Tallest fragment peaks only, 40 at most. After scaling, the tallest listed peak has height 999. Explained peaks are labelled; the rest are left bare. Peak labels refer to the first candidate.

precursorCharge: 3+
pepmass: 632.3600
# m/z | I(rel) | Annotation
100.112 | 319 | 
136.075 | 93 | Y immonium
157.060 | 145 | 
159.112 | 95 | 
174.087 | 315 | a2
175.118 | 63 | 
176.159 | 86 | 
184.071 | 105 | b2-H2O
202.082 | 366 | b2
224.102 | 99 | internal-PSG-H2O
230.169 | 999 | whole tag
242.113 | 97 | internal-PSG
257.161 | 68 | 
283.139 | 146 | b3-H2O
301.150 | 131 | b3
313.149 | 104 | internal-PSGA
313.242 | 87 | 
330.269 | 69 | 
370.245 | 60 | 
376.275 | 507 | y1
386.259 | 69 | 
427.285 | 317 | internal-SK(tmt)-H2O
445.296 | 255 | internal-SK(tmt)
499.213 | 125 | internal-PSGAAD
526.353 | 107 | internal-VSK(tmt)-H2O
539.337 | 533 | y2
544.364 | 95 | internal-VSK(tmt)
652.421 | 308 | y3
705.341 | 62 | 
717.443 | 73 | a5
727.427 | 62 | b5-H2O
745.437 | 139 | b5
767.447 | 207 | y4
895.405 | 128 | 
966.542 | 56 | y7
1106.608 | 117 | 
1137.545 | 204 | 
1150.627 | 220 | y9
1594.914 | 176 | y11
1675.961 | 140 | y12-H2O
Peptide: NSVSK(tmt)PSGAADLYK(tmt) 0.99
Molecular formula: C78[13C]8H141N19[15N]2O26; Mass error: +0.8 ppm; Matched intensity: 79%; Backbone bonds with an ion: 8 of 13; From protein: VWFA domain-containing protein (NEMVEDRAFT_v1g207953, A7S7E3); Position in protein: 5982-5995; Order not shown by the fragments: N1-S2, S4-K5, P6-S7, G8-A10

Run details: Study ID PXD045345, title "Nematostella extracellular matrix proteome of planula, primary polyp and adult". The sample under study is from Nematostella vectensis. Mesoglea decellularized with N-lauryl-sarcosinate and water washes; proteins solubilized in 1 M DTT at 90 °C, TCA precipitated, SP3 trypsin digestion, TMT10plex labelling pooled as TMT9plex, offline high pH RP fractionation, LC-MS/MS on Q Exactive. Experimental condition: material: decellularized mesoglea (extracellular matrix). Protease for the digest: trypsin. Instrument | Q Exactive.